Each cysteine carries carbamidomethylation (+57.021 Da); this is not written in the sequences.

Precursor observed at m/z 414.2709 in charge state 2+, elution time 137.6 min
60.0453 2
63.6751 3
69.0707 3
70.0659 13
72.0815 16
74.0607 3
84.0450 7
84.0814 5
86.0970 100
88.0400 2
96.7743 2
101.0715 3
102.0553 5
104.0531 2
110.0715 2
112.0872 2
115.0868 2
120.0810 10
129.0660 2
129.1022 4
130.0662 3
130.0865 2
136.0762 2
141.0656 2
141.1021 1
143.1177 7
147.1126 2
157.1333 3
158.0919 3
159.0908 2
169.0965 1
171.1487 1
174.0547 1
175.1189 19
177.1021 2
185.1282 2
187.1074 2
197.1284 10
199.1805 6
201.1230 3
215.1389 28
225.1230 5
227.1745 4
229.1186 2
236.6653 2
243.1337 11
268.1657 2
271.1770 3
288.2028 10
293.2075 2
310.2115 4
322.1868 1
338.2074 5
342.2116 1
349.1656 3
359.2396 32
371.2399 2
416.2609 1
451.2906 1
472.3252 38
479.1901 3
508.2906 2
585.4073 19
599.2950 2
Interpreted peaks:
84.0450  immonium E-18
86.0970  immonium L/I
102.0553  a1
112.0872  immonium R-17
157.1333  int. LA-28
158.0919  y1-17
175.1189  y1
185.1282  int. LA
199.1805  int. LI-28
215.1389  a2
225.1230  b2-18
227.1745  int. LI
236.6653  y4^2
243.1337  b2
271.1770  y2-17
288.2028  y2
293.2075  y5^2
338.2074  b3-18
342.2116  y3-17
359.2396  y3
451.2906  b4-18
472.3252  y4
585.4073  y5
Potential peptides: {"ELILAIR": "99%"}
Mods: none
Elemental formula: C38H70N10O10
Monoisotopic mass: 826.5276 Da
Bonds covered: 5 of 6
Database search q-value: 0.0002
Order not shown by the fragments: E1-L2

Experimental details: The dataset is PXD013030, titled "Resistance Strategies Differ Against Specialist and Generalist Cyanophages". Conditions of this sample: organism: Synechococcus; treatment: cyanophage infection. The protease used was trypsin. Acquisition: HCD on Q Exactive.